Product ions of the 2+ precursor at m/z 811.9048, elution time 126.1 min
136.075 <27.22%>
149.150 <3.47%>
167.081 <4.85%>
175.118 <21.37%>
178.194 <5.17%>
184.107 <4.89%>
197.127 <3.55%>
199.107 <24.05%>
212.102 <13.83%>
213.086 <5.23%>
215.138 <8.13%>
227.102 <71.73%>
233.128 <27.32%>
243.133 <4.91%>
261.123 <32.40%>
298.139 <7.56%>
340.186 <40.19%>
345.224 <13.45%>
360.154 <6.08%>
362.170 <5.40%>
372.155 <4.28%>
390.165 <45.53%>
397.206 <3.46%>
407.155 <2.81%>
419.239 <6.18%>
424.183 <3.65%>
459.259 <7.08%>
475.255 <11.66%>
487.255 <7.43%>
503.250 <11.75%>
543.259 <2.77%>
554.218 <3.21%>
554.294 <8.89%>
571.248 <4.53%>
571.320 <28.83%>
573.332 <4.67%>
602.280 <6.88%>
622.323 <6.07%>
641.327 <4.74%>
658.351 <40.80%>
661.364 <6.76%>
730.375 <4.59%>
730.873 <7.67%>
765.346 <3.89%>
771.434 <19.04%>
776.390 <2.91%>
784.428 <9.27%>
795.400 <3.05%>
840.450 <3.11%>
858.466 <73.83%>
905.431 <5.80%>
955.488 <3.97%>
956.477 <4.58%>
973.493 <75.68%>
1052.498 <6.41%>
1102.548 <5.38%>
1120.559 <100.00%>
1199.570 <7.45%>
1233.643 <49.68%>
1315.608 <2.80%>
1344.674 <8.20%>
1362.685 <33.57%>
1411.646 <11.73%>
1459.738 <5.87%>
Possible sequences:
1) YPELFDSLSPEAVR - almost certain
Modifications: none; Chemical formula: C74H111N17O24; Calculated monoisotopic mass: 1621.7988 Da; Intensity explained: 86%; Bond coverage: 11 of 13; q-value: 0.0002; Observed mass: 1621.795 Da; Cleavage: one end was not made by the enzyme
Peak assignments:
y1: 175.118
y3: 345.224
y5: 571.320
y6: 658.351
y7: 771.434
y8: 858.466
y9: 973.493
y9 2+: 487.255
y10: 1120.559
y11: 1233.643
y12: 1362.685
y13: 1459.738
y13 2+: 730.375
b2: 261.123
b3: 390.165
b4: 503.250
b6: 765.346
b9: 1052.498
y5-NH3: 554.294
y6-NH3: 641.327
y8-H2O: 840.450
y9-H2O: 955.488
y10-H2O: 1102.548
y12-H2O: 1344.674
b3-H2O: 372.155
a2: 233.128
a3: 362.170
a4: 475.255
internal-PE-CO: 199.107
internal-EL-CO: 215.138
internal-PE: 227.102
internal-EL: 243.133
internal-PEA: 298.139
internal-PEL: 340.186
internal-PEAV: 397.206
internal-PELFD: 602.280
immonium Y: 136.075
y13 2+ 13C: 730.873

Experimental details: In terms of species, the sample is from Homo sapiens. Experimental condition: material: retinal pigment epithelium, organelle-enriched fraction; clinical group: early AMD (Minnesota Grading System stage 2). Proteins were subjected to digestion with trypsin. These spectra were measured on Orbitrap Fusion Lumos.